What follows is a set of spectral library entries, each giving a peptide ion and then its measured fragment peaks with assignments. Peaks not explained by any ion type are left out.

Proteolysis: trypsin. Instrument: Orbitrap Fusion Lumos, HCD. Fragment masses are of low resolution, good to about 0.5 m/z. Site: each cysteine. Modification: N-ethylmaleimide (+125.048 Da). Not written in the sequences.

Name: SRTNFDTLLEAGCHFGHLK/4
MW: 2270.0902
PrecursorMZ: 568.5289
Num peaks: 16
411.54 12 b7(2+)
459.21 16 b4
547.76 25 y9(2+)
563.92 54 p-H2O(4+)
601.23 4 y5
603.29 23 y10-H2O(2+)
606.21 5 b5
612.05 36 y10(2+)
668.74 100 y11(2+)
721.13 10 b6
722.03 5 b6 iso1
725.66 13 y12(2+)
775.67 20 y13(2+)
822.46 27 b7
935.27 17 b8
936.34 4 b8 iso1
Conf.: 0.99

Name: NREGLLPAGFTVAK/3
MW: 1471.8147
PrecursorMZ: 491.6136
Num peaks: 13
147.03 5 y1
390.76 7 b7(2+)
395.74 100 y8(2+)
452.25 9 y9(2+)
457.01 5 b4
570.17 72 b5
622.25 20 y6
623.24 5 y6 iso1
683.17 66 b6
693.11 20 y7
790.12 59 y8
791.23 14 y8 iso1
851.20 6 b8
Conf.: 0.99

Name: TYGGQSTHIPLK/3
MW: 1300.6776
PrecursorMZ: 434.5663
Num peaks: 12
136.05 10 immonium Y
147.09 12 y1
237.19 83 a2 or y6(3+)
265.06 10 b2
357.18 36 y3
358.06 5 y3 iso1
398.25 5 y7(2+)
490.70 15 y9(2+)
510.55 10 y10-H2O(2+) or y10-NH3(2+)
519.14 100 y10(2+)
600.71 33 y11(2+)
795.37 16 y7
Conf.: 0.99